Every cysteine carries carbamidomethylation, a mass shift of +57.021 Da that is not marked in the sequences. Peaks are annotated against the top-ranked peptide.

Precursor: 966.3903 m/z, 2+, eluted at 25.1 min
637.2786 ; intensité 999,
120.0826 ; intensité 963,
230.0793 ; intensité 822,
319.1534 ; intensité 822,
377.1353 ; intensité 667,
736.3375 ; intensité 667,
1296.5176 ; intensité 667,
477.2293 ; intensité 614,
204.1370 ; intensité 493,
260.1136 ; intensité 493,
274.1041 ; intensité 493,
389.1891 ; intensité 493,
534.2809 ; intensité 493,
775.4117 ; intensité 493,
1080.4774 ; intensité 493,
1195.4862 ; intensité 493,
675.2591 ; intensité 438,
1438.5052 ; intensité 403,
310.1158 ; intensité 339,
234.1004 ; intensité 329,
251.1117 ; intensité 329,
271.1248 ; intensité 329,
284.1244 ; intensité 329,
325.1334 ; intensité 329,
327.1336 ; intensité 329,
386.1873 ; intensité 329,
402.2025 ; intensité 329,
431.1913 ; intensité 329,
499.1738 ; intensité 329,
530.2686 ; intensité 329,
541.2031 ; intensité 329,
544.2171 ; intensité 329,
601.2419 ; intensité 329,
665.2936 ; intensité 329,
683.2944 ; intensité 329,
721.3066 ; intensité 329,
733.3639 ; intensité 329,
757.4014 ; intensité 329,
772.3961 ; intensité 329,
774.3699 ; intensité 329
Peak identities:
204.1370: y2
477.2293: y5
637.2786: y6
736.3375: y7
1080.4774: y11
1195.4862: y12
1296.5176: y13
230.0793: b3
402.2025: y4-H2O
274.1041: internal TDG
120.0826: imm F
ID: DGGFVCTDGDTAVCGTDGK [90%]
Mods: only the fixed ones; Theoretical neutral mass: 1930.7673 Da; Precursor mass error: -0.7 ppm; Backbone bonds with an ion: 8 of 18; Organism: Oryctolagus cuniculus; Neutral mass: 1930.766 Da; Stretches of unproven order: D1-G3, F4-C6, G9-A12, G15-D17, G18-K19

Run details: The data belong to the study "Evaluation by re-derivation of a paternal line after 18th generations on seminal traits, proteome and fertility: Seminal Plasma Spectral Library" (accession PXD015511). The sample comes from Oryctolagus cuniculus. Sample conditions: strain: paternal line R; material: seminal plasma; extract: 1D SDS-PAGE gel slices, in-gel trypsin digest. Protein cleavage by trypsin. MS used: TripleTOF 5600.